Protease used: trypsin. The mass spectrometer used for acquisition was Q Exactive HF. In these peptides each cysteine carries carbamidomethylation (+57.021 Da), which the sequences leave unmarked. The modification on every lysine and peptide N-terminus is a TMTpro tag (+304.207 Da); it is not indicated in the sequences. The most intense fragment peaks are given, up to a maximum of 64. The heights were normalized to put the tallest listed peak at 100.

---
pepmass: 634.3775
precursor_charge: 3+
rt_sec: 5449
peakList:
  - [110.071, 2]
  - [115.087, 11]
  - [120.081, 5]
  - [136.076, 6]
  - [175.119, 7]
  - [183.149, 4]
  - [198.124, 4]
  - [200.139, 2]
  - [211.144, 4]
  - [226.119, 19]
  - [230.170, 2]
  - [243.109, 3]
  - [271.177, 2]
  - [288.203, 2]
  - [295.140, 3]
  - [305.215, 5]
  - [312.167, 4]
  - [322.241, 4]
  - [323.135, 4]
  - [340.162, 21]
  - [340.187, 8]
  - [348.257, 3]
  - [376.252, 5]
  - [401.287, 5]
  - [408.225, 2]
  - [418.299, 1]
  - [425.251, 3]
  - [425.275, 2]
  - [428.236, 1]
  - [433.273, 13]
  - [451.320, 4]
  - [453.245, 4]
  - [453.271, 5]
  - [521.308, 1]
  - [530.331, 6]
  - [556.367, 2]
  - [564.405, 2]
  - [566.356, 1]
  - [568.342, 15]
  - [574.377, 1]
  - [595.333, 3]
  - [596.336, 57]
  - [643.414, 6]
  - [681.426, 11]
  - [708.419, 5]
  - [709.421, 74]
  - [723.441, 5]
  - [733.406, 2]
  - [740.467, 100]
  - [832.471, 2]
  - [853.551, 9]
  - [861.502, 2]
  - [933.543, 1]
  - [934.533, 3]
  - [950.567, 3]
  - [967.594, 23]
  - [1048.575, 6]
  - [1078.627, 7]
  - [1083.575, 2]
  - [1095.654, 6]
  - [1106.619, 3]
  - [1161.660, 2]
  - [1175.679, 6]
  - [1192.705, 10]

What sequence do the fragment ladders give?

The 3+ precursor at m/z 634.3775 corresponds to a neutral mass of 1900.111 Da.

The y ladder begins at 19.018 (water plus a proton) and is read from the C-terminus:
y1 175.119: +156.101 = R
y2 288.203: +113.084 = L/I
y3 401.287: +113.084 = L/I
y4 530.331: +129.044 = E
y5 643.414: +113.083 = L/I
y6 740.467: +97.053 = P
y7 853.551: +113.084 = L/I
y8 967.594: +114.043 = N
y9 1095.654: +128.060 = Q
y10 1192.705: +97.051 = P
Step from the final y ion to the whole peptide (MH+): 708.41 = an open gap

b series, reading in from the N-terminus, initial value a proton (1.007):
b1 376.252: +375.245 = A with the terminal +304.21
b2 433.273: +57.021 = G
b3 596.336: +163.063 = Y
b4 709.421: +113.085 = L/I
b6 934.533: +225.112 = tentatively P + Q, order unknown
b7 1048.575: +114.042 = N
b8 1161.660: +113.085 = L/I

The sequence assigned to this spectrum is AGYLPQNIPLEIIR, and its computed mass is 1900.111 Da. Caveat: nothing in these steps tells L from I.

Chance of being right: 99%
Fragment ions: 136.08 -> imm Y, 175.12 -> y1, 183.15 -> internal-LP-CO, 198.12 -> internal-PQ-CO, 211.14 -> internal-LP, 226.12 -> internal-PQ, 243.11 -> internal-QN, 271.18 -> y2-NH3, 288.20 -> y2, 305.22 -> tag ion, 340.16 -> internal-PQN, 340.19 -> internal-PLE, 348.26 -> a1, 376.25 -> b1, 401.29 -> y3, 433.27 -> b2, 453.25 -> internal-LPQN, 453.27 -> internal-IPLE, 530.33 -> y4, 566.36 -> internal-PLEII, 568.34 -> a3, 596.34 -> b3, 643.41 -> y5, 681.43 -> a4, 709.42 -> b4, 723.44 -> y6-NH3, 740.47 -> y6, 853.55 -> y7, 934.53 -> b6, 950.57 -> y8-NH3, 967.59 -> y8, 1048.58 -> b7, 1078.63 -> y9-NH3, 1095.65 -> y9, 1161.66 -> b8, 1175.68 -> y10-NH3, 1192.71 -> y10